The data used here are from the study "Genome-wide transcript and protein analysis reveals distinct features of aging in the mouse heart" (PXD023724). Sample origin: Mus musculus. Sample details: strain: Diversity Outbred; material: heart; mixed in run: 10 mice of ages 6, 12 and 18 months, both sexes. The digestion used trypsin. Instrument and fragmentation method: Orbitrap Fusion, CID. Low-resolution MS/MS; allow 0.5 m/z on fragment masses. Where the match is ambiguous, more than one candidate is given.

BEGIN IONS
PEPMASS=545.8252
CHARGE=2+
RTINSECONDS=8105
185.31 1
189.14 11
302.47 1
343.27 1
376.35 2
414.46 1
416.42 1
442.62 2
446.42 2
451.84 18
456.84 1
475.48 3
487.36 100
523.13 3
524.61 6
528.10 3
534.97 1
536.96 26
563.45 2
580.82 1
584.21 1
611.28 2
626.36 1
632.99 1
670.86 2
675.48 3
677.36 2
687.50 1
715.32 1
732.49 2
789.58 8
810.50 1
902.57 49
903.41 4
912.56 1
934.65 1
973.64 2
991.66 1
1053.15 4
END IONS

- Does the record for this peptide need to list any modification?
  Yes. To be listed: a TMT 6/10/11-plex tag on the N-terminus.

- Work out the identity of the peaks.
  189.14: y2 +AV | 677.36: y7 | 675.48: b4 | 789.58: b6 +GG | 902.57: b7 +L | 973.64: b8 +A | 536.96: parent-H2O 2+ | 903.41: b7 isotope

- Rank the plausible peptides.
  [+229.1629]-LANFGGLAV, near certain, 99%

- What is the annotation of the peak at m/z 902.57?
  The peak at m/z 902.57 comes from b7, that is, the first 7 residues (LANFGGL), charge 1+.

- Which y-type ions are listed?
  y2 and y7.

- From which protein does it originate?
  Atypical kinase COQ8A, mitochondrial (Coq8a, Q60936), residues 211 to 219.

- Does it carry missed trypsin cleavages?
  Missed cleavages: none.